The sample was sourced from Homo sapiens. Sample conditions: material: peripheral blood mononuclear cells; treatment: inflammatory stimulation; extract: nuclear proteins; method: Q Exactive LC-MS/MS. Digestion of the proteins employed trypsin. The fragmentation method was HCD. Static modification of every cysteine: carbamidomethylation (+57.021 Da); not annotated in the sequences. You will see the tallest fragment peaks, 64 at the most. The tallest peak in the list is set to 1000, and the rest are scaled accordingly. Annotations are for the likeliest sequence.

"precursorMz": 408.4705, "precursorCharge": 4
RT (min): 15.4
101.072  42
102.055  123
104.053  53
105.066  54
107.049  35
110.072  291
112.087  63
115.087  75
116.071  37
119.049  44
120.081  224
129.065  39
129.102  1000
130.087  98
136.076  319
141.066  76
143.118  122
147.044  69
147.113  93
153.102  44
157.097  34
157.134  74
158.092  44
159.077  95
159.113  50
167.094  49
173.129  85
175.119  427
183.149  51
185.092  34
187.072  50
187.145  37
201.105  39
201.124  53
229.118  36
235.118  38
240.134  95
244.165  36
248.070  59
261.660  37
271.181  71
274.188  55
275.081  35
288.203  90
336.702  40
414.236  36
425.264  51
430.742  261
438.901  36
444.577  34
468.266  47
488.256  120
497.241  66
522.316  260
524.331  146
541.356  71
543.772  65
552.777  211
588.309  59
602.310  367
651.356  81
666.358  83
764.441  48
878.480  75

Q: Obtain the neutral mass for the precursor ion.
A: 1629.853 Da, which is the difference m/z − 1.00728 multiplied by 4.

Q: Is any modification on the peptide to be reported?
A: No.

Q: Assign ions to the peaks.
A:
175.119	y1
602.310	y10++
430.742	y7++
552.777	y9++
524.331	y4-NH3
102.055	imm(E)
143.118	a2
488.256	y8++
666.358	y11++
271.181	y4++
541.356	y4
543.772	y9-H2O++
112.087	imm(R-NH3)
104.053	imm(M)
153.102	b2-H2O
158.092	y1-NH3
336.702	y5++
414.236	internal-GEKV
444.577	y11+++

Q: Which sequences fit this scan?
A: LGEKVEDSTMPIRR, 0.99

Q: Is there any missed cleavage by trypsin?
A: Yes; the enzyme missed 2, after K4 and R13.

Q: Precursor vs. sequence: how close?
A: The expected m/z is 408.4700, making the error +1.3 ppm.